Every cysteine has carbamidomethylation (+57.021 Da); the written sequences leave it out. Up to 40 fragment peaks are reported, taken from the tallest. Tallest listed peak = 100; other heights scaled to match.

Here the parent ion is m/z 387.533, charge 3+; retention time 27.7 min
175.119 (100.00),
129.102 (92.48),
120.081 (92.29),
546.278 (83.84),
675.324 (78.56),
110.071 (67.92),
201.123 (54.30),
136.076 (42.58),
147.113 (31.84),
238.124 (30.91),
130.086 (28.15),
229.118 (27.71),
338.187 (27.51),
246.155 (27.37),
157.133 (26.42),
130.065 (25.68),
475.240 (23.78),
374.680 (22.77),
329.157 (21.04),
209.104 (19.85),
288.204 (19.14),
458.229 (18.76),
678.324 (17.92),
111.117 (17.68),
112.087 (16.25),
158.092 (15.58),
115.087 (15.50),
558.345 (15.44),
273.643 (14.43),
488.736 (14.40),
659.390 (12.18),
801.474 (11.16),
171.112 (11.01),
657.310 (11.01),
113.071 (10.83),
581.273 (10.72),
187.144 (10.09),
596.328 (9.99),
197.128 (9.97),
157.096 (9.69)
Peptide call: ALVSM[Oxidation]PAHYR (75%); something unlisted (25%)
Annotated peaks: 110.071 Imm-H, 112.087 Imm-R-17, 136.076 Imm-Y, 157.133 a2, 158.092 y1-17, 175.119 y1, 238.124 y3(2+), 273.643 y4(2+), 475.240 y3, 488.736 y8(2+), 546.278 y4

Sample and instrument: Organism: Oryctolagus cuniculus. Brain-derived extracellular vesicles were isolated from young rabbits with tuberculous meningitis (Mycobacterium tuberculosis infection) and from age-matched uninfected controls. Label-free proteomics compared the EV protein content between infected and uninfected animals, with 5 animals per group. Conditions of this sample: material: brain-derived extracellular vesicles. The proteins underwent trypsin digestion. The instrument in this experiment was Orbitrap Exploris 240.